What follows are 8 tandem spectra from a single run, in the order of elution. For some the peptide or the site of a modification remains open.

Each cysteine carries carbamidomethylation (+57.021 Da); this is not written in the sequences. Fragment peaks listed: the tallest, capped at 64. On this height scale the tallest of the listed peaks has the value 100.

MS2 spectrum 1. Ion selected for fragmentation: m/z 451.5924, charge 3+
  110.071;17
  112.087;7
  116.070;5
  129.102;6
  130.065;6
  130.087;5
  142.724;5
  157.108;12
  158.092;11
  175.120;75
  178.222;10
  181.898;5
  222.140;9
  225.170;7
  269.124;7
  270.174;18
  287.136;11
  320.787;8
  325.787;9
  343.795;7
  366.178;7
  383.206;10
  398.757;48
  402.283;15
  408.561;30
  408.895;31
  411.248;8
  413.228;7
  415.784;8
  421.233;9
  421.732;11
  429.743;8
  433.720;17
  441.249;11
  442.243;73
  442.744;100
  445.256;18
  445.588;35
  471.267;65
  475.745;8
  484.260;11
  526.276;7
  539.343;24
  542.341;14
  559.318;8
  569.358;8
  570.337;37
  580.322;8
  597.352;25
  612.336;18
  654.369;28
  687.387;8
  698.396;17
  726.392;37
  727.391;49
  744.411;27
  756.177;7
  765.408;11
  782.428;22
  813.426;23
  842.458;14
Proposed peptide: ARGSVVQDHVRK picked at isotope +1 - 0.90
Theoretical neutral mass: 1350.7480 Da; Backbone bonds with an ion: 5 of 11; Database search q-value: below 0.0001
What each peak is:
110.071: H immonium
112.087: R-NH3 immonium
129.102: y_1-H2O
130.087: y_1-NH3
270.174: y_4++
383.206: y_6-NH3++
402.283: y_3
441.249: y_7++
445.256: precursor-H2O+++
445.588: precursor-H2O+++ 13C
471.267: b_5
475.745: b_9++
539.343: y_4
542.341: a_6
570.337: b_6
654.369: y_5
698.396: b_7
765.408: y_6-NH3
782.428: y_6
813.426: b_8

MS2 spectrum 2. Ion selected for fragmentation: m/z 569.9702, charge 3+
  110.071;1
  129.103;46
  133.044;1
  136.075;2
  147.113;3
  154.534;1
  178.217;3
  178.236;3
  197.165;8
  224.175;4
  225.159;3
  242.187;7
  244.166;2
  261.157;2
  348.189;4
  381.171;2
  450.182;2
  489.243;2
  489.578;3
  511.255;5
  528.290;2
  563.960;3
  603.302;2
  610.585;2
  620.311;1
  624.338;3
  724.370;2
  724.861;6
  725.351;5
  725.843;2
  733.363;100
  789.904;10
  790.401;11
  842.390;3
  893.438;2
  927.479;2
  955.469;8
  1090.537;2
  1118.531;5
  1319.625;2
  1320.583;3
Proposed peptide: KIPERGECIIYSNK picked at isotope +1 - 0.99
Theoretical neutral mass: 1705.8821 Da; Backbone bonds with an ion: 8 of 13; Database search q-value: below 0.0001
What each peak is:
129.103: y_1-H2O
133.044: C(cam) immonium
136.075: Y immonium
147.113: y_1
224.175: b_2-H2O
225.159: b_2-NH3
242.187: b_2
261.157: y_2
348.189: y_3
489.243: y_12+++
489.578: y_12+++ 13C
511.255: y_4
563.960: precursor-NH3+++
620.311: y_10++
624.338: y_5
733.363: y_12++
789.904: y_13++
790.401: y_13++ 13C

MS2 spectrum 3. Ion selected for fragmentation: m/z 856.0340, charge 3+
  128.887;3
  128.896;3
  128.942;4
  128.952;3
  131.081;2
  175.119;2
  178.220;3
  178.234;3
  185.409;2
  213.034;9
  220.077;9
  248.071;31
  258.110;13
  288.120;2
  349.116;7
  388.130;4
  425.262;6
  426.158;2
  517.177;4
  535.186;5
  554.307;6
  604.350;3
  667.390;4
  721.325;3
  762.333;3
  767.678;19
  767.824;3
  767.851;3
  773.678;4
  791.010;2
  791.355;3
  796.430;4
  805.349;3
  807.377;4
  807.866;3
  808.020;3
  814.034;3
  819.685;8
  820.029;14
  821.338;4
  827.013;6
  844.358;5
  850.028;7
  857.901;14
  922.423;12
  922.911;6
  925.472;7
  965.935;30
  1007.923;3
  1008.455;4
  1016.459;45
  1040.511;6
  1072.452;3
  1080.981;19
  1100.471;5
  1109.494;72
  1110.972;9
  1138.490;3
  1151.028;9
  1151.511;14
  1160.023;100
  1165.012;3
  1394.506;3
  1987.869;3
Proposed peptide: SCTGETSETRQCEDEELEHLR - 0.75
What each peak is:
175.119: y_1
220.077: a_2
248.071: b_2
288.120: int(TGE)
349.116: b_3
388.130: b_4-H2O
425.262: y_3
517.177: b_5-H2O
535.186: b_5
554.307: y_4
667.390: y_5
773.678: y_19+++
796.430: y_6
807.377: y_12++
850.028: precursor-H2O+++
857.901: y_13++
922.423: y_14++
925.472: y_7
965.935: y_15++
1007.923: y_16-NH3++
1016.459: y_16++
1040.511: y_8
1072.452: y_17-NH3++
1080.981: y_17++
1100.471: y_18-H2O++
1109.494: y_18++
1151.028: y_19-H2O++
1151.511: y_9-H2O
1160.023: y_19++

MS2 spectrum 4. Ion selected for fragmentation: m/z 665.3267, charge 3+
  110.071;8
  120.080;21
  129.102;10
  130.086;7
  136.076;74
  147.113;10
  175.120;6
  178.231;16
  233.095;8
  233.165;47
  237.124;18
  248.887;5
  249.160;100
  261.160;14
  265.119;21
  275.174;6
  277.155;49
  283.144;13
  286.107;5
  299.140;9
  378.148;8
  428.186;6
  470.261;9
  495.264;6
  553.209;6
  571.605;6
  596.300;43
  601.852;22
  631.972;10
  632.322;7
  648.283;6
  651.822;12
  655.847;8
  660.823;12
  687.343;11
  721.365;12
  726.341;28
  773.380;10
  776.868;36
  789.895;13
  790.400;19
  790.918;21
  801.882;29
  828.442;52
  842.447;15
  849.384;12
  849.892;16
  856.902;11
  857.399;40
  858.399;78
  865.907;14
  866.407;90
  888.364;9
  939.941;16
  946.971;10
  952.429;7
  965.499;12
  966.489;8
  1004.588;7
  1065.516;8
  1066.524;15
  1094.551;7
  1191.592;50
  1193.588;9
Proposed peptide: IYYTMEPEHPVGNWQK picked at isotope +2 - 0.90
Theoretical neutral mass: 1990.9247 Da; Backbone bonds with an ion: 12 of 15; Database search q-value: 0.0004
What each peak is:
110.071: H immonium
129.102: y_1-H2O
130.086: y_1-NH3
136.076: Y immonium
147.113: y_1
233.095: int(TM)
237.124: int(YT-CO)
249.160: a_2
265.119: int(YT)
275.174: y_2
277.155: b_2
428.186: int(YYT)
596.300: y_10++
632.322: y_5
651.822: y_11-H2O++
660.823: y_11++
726.341: y_12++
776.868: y_13++
828.442: y_7
849.384: y_14-H2O++
849.892: y_14-NH3++
858.399: y_14++
939.941: y_15++
965.499: y_8
1094.551: y_9
1191.592: y_10

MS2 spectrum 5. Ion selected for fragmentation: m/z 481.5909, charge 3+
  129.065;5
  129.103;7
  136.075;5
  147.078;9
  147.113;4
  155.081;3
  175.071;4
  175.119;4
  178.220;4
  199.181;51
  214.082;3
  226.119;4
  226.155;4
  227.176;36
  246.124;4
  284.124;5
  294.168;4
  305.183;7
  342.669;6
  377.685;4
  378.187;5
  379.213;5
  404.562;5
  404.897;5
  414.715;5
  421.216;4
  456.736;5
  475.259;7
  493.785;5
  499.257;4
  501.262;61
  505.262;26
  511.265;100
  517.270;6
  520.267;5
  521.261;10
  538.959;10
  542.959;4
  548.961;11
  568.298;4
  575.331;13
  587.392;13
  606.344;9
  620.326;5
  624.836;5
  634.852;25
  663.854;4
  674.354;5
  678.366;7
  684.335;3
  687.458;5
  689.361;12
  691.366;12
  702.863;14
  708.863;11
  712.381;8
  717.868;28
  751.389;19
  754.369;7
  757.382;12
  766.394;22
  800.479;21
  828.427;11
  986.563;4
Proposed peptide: SSGPQWPKPVFGR - 0.90
Theoretical neutral mass: 1441.7466 Da; Backbone bonds with an ion: 8 of 12; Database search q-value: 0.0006
What each peak is:
147.078: a_2
175.071: b_2
175.119: y_1
214.082: b_3-H2O
379.213: y_3
404.562: y_10+++
404.897: y_10+++ 13C
493.785: y_8++
575.331: y_5
606.344: y_10++
634.852: y_11++
678.366: y_12++
800.479: y_7
986.563: y_8

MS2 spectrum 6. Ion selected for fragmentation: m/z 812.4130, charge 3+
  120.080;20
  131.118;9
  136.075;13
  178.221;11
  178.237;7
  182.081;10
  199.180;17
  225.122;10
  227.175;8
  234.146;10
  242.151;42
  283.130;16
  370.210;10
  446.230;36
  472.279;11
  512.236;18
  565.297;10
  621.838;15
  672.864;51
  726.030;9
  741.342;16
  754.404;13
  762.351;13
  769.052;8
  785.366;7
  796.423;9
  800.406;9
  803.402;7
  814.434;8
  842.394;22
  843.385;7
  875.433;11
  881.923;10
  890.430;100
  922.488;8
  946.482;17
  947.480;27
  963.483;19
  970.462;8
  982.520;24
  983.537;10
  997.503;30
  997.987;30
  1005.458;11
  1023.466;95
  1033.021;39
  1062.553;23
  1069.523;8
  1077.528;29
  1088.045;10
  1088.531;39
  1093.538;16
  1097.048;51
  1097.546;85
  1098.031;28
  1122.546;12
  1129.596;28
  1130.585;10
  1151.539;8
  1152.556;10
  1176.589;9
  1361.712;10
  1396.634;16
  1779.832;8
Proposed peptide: LQQATLPILSNADCREFWGSK picked at isotope +1 - 0.85
Theoretical neutral mass: 2433.2111 Da; Backbone bonds with an ion: 6 of 20; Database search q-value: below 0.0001
What each peak is:
120.080: F immonium
225.122: b_2-NH3
234.146: y_2
242.151: b_2
370.210: b_3
446.230: y_7-H2O++
785.366: y_13++
881.923: y_15-NH3++
890.430: y_15++
997.503: y_17++
1033.021: y_18++
1088.045: y_19-H2O++
1088.531: y_19-NH3++
1097.048: y_19++
1097.546: y_19++ 13C
1152.556: y_20-NH3++
1779.832: y_15

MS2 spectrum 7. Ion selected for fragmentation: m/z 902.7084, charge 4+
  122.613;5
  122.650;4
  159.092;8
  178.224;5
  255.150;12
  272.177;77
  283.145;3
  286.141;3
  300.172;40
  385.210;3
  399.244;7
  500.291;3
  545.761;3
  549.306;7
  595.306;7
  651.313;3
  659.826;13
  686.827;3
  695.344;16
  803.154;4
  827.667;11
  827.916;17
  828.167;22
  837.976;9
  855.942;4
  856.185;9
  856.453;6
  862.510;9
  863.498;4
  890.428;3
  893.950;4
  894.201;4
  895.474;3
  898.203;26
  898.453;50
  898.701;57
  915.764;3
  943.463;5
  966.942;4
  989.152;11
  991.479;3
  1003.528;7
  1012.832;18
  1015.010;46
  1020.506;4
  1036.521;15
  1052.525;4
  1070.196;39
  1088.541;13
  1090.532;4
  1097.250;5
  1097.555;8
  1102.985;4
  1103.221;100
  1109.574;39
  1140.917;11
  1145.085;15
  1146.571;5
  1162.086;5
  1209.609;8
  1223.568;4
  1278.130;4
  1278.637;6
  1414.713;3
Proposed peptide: WIVTAAHCLHEAPDSEDVTLRDLDLLSPSAFK picked at isotope +1 - 0.99
Theoretical neutral mass: 3605.7824 Da; Backbone bonds with an ion: 15 of 31; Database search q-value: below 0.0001
What each peak is:
159.092: W immonium
272.177: a_2
300.172: b_2
385.210: int(LSPS)
399.244: b_3
500.291: b_4
549.306: y_5
595.306: b_10++
659.826: b_11++
695.344: b_12++
827.667: y_30++++
827.916: y_30++++ 13C
828.167: y_30++++ 13C2
837.976: y_15++
855.942: y_31++++
856.185: y_31++++ 13C
862.510: y_8
898.203: precursor-NH3++++
898.453: precursor-NH3++++ 13C
898.701: precursor-NH3++++ 13C2
915.764: b_24+++
943.463: y_25+++
966.942: b_17++
989.152: y_26+++
1003.528: y_18++
1012.832: y_27+++
1036.521: y_28+++
1052.525: b_9
1070.196: y_29+++
1103.221: y_30+++
1109.574: y_20++
1140.917: y_31+++
1145.085: y_21++
1209.609: y_22++
1278.130: y_23++
1278.637: y_23++ 13C
1414.713: y_25++

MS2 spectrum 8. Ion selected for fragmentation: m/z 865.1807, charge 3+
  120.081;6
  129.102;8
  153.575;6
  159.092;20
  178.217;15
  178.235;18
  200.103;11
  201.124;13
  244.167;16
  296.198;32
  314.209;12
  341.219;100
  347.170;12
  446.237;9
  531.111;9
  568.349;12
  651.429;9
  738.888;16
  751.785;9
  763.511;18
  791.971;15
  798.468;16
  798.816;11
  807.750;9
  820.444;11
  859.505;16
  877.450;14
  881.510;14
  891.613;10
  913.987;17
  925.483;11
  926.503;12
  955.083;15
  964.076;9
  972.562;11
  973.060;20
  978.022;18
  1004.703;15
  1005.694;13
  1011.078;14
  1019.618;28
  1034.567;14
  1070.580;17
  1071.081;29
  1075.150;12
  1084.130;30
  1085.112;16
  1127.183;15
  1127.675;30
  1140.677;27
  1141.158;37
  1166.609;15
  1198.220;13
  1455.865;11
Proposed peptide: LSLLEELTLAENQLLKLPVLPPK plus a sodium ion in place of a proton (+21.982 Da), site not determined - 0.90
What each peak is:
129.102: y_1-H2O
201.124: b_2
244.167: y_2
296.198: b_3-H2O
314.209: b_3
341.219: y_3
763.511: y_7
798.468: b_7
859.505: precursor-NH3+++
881.510: b_8-H2O
891.613: y_8
955.083: y_17++
972.562: b_17++
973.060: b_17++ 13C
1004.703: y_9
1011.078: y_18-NH3++
1019.618: y_18++
1084.130: y_19++
1127.183: b_20++
1140.677: y_20++

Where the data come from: Proteolysis was carried out with trypsin. The instrument in this experiment was Orbitrap Fusion Lumos; ions were fragmented by HCD.